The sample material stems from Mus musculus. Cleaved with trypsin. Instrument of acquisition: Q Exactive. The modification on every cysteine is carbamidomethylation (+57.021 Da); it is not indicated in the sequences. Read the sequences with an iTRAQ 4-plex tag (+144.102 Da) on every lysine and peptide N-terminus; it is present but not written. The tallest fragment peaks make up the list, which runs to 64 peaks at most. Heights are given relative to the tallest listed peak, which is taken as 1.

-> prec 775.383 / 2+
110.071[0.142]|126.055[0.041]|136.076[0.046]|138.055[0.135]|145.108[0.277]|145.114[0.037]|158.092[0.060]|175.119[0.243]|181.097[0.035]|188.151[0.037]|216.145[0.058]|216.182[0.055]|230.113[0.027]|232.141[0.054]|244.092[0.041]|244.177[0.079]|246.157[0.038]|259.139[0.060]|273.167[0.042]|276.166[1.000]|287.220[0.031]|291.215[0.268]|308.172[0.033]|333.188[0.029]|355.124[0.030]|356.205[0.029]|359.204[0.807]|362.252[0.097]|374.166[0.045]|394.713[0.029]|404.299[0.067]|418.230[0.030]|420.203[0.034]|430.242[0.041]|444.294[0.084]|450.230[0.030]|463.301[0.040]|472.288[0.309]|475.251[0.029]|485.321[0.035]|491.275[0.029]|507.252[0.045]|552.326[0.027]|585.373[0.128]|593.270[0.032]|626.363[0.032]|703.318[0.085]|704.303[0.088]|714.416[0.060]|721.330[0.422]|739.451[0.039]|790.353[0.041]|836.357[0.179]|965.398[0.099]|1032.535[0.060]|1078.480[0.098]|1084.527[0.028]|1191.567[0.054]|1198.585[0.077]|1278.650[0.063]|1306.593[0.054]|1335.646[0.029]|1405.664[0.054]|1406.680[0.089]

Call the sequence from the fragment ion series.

The precursor's neutral mass is 1548.751 Da, given m/z 775.383 and charge 2+.

The y ions, taken from the C-terminus, build up from water plus a proton (19.018):
y1 175.119: +156.101 = R
y2 276.166: +101.047 = T
y? 593.270: +317.104 = tentatively M + W, order unknown
y? 721.330: +128.060 = Q
y? 836.357: +115.027 = perhaps D
y? 965.398: +129.041 = E
y? 1078.480: +113.082 = L/I
y? 1191.567: +113.087 = L/I
y? 1306.593: +115.026 = D
From the last y ion to the intact peptide (MH+): 243.17 = V with the terminal +144.10

In the b series, reading runs from the N-terminus and begins at a proton (1.007):
b1 244.177: +243.170 = V with the terminal +144.10
b2 359.204: +115.027 = D
b3 472.288: +113.084 = L/I
b4 585.373: +113.085 = L/I
b5 714.416: +129.043 = E

Combined: VDLLE<115.027>Q<317.104>TR. These steps give only the mass of each gap. L is written for L/I.

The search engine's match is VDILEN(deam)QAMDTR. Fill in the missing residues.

115.027 Da is N(deam), whose residues add up to 115.027.
317.104 Da is AMD, whose residues add up to 317.105.
The peptide's calculated mass is 1548.758 Da.

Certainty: 0.99
Marked peaks: 145.108 (whole tag) | 158.092 (y1-NH3) | 175.119 (y1) | 216.182 (a1) | 244.092 (int(N(deam)Q)) | 244.177 (b1) | 259.139 (y2-NH3) | 276.166 (y2) | 359.204 (b2) | 374.166 (y3-NH3) | 444.294 (a3) | 472.288 (b3) | 585.373 (b4) | 593.270 (y5) | 703.318 (y6-H2O) | 704.303 (y6-NH3) | 714.416 (b5) | 721.330 (y6) | 836.357 (y7) | 965.398 (y8) | 1078.480 (y9) | 1191.567 (y10) | 1306.593 (y11)